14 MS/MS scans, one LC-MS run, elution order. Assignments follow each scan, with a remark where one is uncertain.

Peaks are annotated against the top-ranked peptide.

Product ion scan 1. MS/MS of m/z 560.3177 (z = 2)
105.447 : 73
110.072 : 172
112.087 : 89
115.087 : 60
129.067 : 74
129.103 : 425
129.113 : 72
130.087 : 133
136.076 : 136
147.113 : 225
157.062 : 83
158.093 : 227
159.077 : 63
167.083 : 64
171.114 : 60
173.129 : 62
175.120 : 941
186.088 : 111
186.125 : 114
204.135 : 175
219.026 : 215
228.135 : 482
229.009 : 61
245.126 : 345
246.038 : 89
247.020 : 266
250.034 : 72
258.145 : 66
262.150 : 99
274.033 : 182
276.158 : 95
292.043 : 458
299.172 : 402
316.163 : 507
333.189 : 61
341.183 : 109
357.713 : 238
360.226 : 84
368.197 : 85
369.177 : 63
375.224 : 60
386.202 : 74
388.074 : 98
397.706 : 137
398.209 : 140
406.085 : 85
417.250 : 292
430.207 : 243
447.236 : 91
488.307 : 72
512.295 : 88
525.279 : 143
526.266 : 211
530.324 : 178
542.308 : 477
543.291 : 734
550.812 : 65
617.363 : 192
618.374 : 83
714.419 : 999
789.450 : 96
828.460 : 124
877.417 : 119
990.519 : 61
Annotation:
* 147.113 = y1 +K
* 276.158 = y2 +E
* 375.224 = y3 +V
* 488.307 = y4 +I
* 789.450 = y7 +PGF
* 990.519 = y9 +SN
* 316.163 = b6++
* 129.103 = y1-H2O
* 130.087 = y1-NH3
* 258.145 = y2-H2O
* 617.363 = y5-H2O
* 550.812 = p-H2O++
Proposed sequence: KSNPGFIVEK via the M+1 peak [fairly high]

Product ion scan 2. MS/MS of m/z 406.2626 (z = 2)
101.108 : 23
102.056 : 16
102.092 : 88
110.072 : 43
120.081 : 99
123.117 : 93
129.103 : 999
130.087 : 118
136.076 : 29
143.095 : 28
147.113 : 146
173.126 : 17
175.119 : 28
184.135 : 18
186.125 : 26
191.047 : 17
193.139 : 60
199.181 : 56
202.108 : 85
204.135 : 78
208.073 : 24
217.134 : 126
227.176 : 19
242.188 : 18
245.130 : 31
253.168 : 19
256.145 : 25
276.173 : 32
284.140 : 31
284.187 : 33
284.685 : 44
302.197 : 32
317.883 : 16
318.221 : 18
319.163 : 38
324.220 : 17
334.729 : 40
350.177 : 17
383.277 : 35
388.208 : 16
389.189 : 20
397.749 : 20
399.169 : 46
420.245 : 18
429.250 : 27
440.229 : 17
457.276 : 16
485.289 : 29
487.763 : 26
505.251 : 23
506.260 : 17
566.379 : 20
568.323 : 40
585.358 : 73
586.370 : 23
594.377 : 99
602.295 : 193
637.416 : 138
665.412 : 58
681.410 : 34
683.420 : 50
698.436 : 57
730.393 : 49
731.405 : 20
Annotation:
* 147.113 = y1 +K
* 429.250 = y4 +PNA
* 585.358 = y5 +R
* 698.436 = y6 +L
* 227.176 = b2 +LL
* 383.277 = b3 +R
* 594.377 = b5 +PN
* 665.412 = b6 +A
* 129.103 = y1-H2O
* 130.087 = y1-NH3
* 568.323 = y5-NH3
* 681.410 = y6-NH3
* 199.181 = a2
* 566.379 = a5
* 637.416 = a6
* 397.749 = p-NH3++
* 101.108 = imm(K)
Proposed sequence: LLRPNAK [high]

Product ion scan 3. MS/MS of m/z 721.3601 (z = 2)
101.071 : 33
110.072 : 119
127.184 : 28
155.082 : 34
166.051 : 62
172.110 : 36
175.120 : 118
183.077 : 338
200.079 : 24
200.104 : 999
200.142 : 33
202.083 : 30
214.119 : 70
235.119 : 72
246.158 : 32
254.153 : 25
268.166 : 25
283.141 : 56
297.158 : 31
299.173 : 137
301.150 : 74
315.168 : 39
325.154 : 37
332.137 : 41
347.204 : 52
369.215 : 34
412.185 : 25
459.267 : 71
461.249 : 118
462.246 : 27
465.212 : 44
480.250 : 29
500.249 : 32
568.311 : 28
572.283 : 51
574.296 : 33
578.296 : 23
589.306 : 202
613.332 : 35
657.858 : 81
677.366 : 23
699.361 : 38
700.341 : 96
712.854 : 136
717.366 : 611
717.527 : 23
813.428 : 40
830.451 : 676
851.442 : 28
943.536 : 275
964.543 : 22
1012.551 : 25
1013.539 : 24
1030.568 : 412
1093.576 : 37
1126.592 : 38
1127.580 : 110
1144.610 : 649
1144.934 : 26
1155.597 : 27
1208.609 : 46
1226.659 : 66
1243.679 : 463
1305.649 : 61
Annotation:
* 175.120 = y1 +R
* 459.267 = y4 +GVQ
* 574.296 = y5 +N(+0.98)
* 235.119 = b2 +HP
* 332.137 = b3-H2O
* 712.854 = p-NH3++
* 101.071 = imm(Q)
* 110.072 = imm(H)
Proposed sequence: HPDELYIN(+0.98)GVQR [very low]

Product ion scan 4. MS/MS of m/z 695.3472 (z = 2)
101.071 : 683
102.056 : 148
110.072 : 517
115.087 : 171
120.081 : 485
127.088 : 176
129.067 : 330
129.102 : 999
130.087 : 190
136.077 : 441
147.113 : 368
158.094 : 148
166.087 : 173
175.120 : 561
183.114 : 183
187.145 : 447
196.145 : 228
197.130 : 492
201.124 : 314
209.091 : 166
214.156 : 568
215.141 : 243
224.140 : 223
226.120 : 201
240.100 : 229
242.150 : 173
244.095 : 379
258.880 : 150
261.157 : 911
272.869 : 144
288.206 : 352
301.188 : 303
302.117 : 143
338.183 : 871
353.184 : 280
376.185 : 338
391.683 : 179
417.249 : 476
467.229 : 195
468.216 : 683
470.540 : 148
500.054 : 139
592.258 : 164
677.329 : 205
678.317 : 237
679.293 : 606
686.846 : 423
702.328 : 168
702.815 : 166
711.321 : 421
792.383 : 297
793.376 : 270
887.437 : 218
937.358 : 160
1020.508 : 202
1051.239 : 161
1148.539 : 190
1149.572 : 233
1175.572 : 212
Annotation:
* 147.113 = y1 +K
* 261.157 = y2 +N
* 376.185 = y3 +N(+0.98)
* 592.258 = y5 +SE
* 679.293 = y6 +S
* 792.383 = y7 +L
* 1148.539 = y10 +QDL
* 242.150 = b2 +QL
* 129.102 = y1-H2O
* 130.087 = y1-NH3
* 224.140 = b2-H2O
* 353.184 = b3-NH3
* 467.229 = b4-H2O
* 468.216 = b4-NH3
* 101.071 = a1
* 214.156 = a2
* 686.846 = p-NH3++
* 102.056 = imm(E)
Proposed sequence: QLQDLLSSEN(+0.98)NK [fairly high]; alternatively QLQDLLSSENN(+0.98)K [very low]
These differ only in where the modification sits.

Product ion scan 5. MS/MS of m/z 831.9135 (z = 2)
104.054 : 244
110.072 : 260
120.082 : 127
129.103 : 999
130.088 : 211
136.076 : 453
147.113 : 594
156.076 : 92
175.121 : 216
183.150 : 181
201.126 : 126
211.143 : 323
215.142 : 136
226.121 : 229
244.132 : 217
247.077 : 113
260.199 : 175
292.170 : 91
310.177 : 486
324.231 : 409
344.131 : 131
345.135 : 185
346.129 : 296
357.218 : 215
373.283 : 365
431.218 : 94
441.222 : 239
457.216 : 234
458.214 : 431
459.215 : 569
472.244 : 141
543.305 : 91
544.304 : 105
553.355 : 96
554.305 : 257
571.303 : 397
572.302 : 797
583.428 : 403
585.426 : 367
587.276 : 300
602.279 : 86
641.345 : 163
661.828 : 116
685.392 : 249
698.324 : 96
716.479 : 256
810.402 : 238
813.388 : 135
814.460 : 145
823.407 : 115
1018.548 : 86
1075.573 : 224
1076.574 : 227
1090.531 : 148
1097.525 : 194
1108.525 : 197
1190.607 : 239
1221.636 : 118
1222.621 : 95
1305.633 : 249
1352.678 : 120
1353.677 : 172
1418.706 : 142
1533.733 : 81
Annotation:
* 147.113 = y1 +K
* 310.177 = y2 +Y
* 441.222 = y3 +M
* 554.305 = y4 +L
* 641.345 = y5 +S
* 1018.548 = y8 +YTL
* 1075.573 = y9 +G
* 1190.607 = y10 +N(+0.98)
* 1305.633 = y11 +D
* 1418.706 = y12 +I
* 1533.733 = y13 +D
* 244.132 = b2 +KD
* 357.218 = b3 +I
* 472.244 = b4 +D
* 587.276 = b5 +N(+0.98)
* 1108.525 = b10
* 1221.636 = b11 +L
* 1352.678 = b12 +M
* 129.103 = y1-H2O
* 130.088 = y1-NH3
* 292.170 = y2-H2O
* 226.121 = b2-H2O
* 1090.531 = b10-H2O
* 104.054 = imm(M)
* 136.076 = imm(Y)
* 1076.574 = y9 isotope
* 1353.677 = b12 isotope
Proposed sequence: KDIDN(+0.98)GYTLSLMYK via the M+1 peak [fairly high]

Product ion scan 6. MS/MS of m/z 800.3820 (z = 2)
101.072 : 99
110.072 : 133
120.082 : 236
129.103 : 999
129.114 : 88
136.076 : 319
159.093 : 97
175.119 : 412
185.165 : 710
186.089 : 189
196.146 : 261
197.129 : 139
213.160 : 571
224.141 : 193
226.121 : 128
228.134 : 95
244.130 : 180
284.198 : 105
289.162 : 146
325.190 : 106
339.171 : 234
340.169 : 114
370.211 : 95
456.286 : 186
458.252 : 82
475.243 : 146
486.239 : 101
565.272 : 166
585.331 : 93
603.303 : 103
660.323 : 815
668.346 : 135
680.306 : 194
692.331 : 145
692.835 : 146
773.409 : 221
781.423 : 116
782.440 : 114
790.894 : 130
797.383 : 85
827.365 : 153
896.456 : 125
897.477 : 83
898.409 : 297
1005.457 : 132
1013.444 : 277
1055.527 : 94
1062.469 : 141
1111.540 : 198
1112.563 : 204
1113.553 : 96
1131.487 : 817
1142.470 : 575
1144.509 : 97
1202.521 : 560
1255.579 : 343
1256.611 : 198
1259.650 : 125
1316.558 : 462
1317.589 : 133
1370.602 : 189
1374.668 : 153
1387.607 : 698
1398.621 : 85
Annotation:
* 175.119 = y1 +R
* 289.162 = y2 +N
* 565.272 = y4 +EF
* 680.306 = y5 +D
* 827.365 = y6 +F
* 898.409 = y7 +A
* 1013.444 = y8 +D
* 1142.470 = y9 +E
* 1255.579 = y10 +I
* 692.331 = y11++ +K
* 456.286 = b4
* 585.331 = b5 +E
* 325.190 = b3-H2O
* 1144.509 = b10-H2O
* 120.082 = imm(F)
* 129.114 = imm(R)
* 692.835 = y11++ isotope
Proposed sequence: VDKIEDAFDEFNR via the M+2 peak [high]

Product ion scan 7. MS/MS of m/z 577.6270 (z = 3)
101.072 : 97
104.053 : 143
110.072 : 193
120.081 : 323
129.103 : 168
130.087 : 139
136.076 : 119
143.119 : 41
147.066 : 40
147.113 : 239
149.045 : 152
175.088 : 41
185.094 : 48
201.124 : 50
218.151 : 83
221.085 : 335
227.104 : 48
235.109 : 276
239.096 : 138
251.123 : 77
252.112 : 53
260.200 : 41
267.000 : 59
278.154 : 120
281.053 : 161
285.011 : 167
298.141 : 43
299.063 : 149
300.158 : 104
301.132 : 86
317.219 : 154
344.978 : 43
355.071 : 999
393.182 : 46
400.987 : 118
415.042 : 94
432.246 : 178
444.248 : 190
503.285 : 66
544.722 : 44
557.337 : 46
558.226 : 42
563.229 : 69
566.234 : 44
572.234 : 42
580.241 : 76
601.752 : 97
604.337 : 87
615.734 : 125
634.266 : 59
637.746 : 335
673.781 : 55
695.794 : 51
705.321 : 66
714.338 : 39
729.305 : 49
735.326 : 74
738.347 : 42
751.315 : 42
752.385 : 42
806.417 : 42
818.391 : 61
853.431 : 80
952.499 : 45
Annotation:
* 147.113 = y1 +K
* 634.266 = y5
* 818.391 = y7 +LA
* 300.158 = b3 +VAE
* 714.338 = b7
* 129.103 = y1-H2O
* 130.087 = y1-NH3
* 143.119 = a2
Proposed sequence: VAEDGELVVLAEEDNK via the M+1 peak [medium]

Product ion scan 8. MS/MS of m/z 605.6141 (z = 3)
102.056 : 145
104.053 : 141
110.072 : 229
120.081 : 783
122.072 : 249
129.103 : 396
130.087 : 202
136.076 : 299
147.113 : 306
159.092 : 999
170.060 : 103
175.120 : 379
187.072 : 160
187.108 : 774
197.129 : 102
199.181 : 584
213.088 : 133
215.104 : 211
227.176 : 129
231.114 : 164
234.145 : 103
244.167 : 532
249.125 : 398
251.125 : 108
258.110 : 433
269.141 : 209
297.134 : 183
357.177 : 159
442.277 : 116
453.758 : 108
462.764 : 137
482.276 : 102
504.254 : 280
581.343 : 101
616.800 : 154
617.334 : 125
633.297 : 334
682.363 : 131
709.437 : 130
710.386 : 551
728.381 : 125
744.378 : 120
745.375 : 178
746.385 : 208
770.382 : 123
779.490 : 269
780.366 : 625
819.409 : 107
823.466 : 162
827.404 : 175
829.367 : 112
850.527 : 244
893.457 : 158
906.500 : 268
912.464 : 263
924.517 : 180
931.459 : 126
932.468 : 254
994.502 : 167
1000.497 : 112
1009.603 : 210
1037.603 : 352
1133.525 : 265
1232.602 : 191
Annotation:
* 147.113 = y1 +K
* 827.404 = y7
* 215.104 = b2 +DV
* 129.103 = y1-H2O
* 130.087 = y1-NH3
* 187.108 = a2
* 102.056 = imm(E)
* 104.053 = imm(M)
* 110.072 = imm(H)
* 120.081 = imm(F)
* 136.076 = imm(Y)
Proposed sequence: DVMFEEHVYGLSMEK via the M+1 peak [low]

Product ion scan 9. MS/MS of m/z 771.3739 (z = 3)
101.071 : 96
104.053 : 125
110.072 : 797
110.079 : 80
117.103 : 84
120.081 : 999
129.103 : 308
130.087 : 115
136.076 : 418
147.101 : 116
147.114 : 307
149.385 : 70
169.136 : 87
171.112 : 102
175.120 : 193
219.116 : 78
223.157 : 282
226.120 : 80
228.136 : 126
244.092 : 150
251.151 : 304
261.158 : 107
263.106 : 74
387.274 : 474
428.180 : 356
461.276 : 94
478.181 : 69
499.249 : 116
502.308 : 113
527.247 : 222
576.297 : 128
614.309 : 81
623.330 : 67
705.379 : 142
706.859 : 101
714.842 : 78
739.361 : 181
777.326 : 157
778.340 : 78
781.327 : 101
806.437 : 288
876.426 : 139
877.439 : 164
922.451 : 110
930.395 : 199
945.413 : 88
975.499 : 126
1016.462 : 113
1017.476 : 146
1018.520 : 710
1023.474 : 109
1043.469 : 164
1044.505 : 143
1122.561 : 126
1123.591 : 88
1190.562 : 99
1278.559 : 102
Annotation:
* 147.114 = y1 +K
* 461.276 = y4 +NLS
* 576.297 = y5 +N(+0.98)
* 739.361 = y6 +Y
* 876.426 = y7 +H
* 975.499 = y8 +V
* 1122.561 = y9 +F
* 251.151 = b2 +HL
* 930.395 = b8
* 1043.469 = b9 +I
* 129.103 = y1-H2O
* 130.087 = y1-NH3
* 781.327 = b7-H2O
* 223.157 = a2
* 228.136 = int(NL)
* 244.092 = int(EN)
* 104.053 = imm(M)
* 110.072 = imm(H)
* 120.081 = imm(F)
* 136.076 = imm(Y)
Proposed sequence: HLMENSSMIFFVHYN(+0.98)NLSK [fairly high]; alternatively HLMENSSMIFFVHYNN(+0.98)LSK [very low]
These differ only in where the modification sits.

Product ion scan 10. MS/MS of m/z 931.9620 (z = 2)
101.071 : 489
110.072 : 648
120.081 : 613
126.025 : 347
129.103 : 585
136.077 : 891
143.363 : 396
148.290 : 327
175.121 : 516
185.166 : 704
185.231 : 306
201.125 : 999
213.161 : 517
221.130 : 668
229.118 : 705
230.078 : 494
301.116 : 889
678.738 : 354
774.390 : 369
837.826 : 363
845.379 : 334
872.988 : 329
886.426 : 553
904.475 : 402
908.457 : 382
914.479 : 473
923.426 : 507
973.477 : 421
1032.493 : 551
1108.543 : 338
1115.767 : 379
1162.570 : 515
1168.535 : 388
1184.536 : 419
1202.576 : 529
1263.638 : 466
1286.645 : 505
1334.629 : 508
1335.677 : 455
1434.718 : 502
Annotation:
* 175.121 = y1 +R
* 886.426 = y8
* 1162.570 = y10 +YL
* 1263.638 = y11 +T
* 1334.629 = y12 +A
* 229.118 = b2 +DI
* 201.125 = a2
* 110.072 = imm(H)
* 136.077 = imm(Y)
Proposed sequence: DIVAEATYLGDHTMAVR via the M+1 peak [medium]; alternatively KDYSHFDRIPSPSSAR [very low]
The fragments do not clearly separate these candidates.

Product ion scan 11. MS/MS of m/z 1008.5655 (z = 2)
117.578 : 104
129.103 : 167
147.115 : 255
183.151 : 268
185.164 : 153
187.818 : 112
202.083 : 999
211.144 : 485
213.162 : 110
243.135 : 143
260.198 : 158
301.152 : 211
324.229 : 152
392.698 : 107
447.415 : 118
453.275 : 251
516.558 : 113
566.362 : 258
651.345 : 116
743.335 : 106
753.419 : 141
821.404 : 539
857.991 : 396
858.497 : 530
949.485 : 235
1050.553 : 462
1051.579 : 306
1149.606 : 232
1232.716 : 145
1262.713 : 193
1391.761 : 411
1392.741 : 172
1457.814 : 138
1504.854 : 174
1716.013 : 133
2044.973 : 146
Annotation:
* 147.115 = y1 +K
* 260.198 = y2 +I
* 821.404 = y7
* 949.485 = y8 +K
* 1050.553 = y9 +T
* 1149.606 = y10 +V
* 1262.713 = y11 +L
* 1391.761 = y12 +E
* 1504.854 = y13 +I
* 857.991 = y15++ +PL
* 202.083 = b2 +SN
* 301.152 = b3 +V
* 753.419 = b7
* 129.103 = y1-H2O
* 183.151 = int(PL-CO)
* 185.164 = int(LV-CO)
* 211.144 = int(PL)
* 213.162 = int(LV)
* 243.135 = int(IE)
* 324.229 = int(PLI)
* 453.275 = int(PLIE)
* 566.362 = int(PLIEL)
* 858.497 = y15++ isotope
Proposed sequence: SNVPLIELVTKPDFSDIK via the M+1 peak [high]

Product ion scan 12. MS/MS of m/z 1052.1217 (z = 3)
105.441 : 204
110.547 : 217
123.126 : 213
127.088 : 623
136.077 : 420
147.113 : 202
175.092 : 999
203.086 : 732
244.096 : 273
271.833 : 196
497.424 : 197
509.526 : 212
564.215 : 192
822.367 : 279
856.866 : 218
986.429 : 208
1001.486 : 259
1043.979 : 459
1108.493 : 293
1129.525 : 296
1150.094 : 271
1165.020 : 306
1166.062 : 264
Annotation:
* 147.113 = y1 +K
* 1001.486 = y8
* 1129.525 = y9 +Q
* 822.367 = y13++
* 986.429 = y16++ +SLQ
* 1043.979 = y17++ +D
* 1108.493 = y18++ +E
* 1165.020 = y19++ +L
* 203.086 = b2 +AM
* 564.215 = b5-H2O
* 175.092 = a2
* 244.096 = int(NE)
* 136.077 = imm(Y)
Proposed sequence: AMESYNELEDSLQFDDHQFSNFEVMK via the M+1 peak [low]; alternatively AMESYN(+0.98)ELEDSLQFDDHQFSNFEVMK [very low]
Either deamidation, or the instrument picked a heavier isotope.

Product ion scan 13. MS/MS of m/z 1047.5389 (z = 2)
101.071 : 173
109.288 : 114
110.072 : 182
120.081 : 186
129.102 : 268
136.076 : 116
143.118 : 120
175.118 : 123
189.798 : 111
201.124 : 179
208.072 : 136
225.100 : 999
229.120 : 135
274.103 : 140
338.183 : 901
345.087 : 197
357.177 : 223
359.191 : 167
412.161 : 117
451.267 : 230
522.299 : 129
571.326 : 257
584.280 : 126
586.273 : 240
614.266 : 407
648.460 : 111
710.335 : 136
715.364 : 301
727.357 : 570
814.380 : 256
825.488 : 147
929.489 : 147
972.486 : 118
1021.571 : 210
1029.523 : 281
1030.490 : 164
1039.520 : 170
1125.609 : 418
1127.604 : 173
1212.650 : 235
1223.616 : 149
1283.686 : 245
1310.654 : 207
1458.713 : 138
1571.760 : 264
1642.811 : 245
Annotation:
* 175.118 = y1 +R
* 1021.571 = y8
* 1223.616 = y10 +SD
* 1310.654 = y11 +S
* 1571.760 = y13 +NF
* 1642.811 = y14 +A
* 225.100 = b2 +SH
* 338.183 = b3 +L
* 451.267 = b4 +L
* 522.299 = b5 +A
* 101.071 = imm(Q)
* 110.072 = imm(H)
* 120.081 = imm(F)
* 136.076 = imm(Y)
Proposed sequence: SHLLANFSSDLLQELSYR via the M+1 peak [fairly high]

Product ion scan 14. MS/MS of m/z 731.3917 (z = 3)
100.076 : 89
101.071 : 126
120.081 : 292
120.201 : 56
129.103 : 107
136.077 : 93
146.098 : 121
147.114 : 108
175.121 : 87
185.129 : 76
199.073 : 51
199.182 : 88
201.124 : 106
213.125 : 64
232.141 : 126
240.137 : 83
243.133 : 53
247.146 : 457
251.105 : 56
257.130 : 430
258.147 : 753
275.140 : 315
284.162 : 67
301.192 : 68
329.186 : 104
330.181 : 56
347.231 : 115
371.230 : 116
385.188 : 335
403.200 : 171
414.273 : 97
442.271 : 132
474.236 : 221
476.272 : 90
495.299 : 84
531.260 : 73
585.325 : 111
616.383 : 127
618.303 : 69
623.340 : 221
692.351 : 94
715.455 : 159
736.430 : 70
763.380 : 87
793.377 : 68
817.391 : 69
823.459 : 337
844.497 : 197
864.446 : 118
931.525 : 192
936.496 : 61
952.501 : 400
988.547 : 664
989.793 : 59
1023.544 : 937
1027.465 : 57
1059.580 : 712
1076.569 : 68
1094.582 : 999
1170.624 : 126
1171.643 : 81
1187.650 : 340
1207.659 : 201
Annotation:
* 147.114 = y1 +K
* 347.231 = y3 +SI
* 476.272 = y4 +E
* 623.340 = y5 +F
* 736.430 = y6 +I
* 823.459 = y7 +S
* 952.501 = y8 +E
* 1023.544 = y9 +A
* 1094.582 = y10 +A
* 1207.659 = y11 +L
* 129.103 = y1-H2O
* 1076.569 = y10-H2O
* 240.137 = int(SGL-H2O)
* 258.147 = int(SGL)
* 371.230 = int(SGLL)
* 120.081 = imm(F)
Proposed sequence: GTHTAMKSGLLAAESIFESIK via the M+1 peak [high]

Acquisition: The sample was taken from Saccharomyces cerevisiae. Experimental condition: material: mitochondria; genotype: wild type; method: Orbitrap Exploris 480, DDA positive mode. Cleavage enzyme: trypsin. Fragment ions were generated by HCD.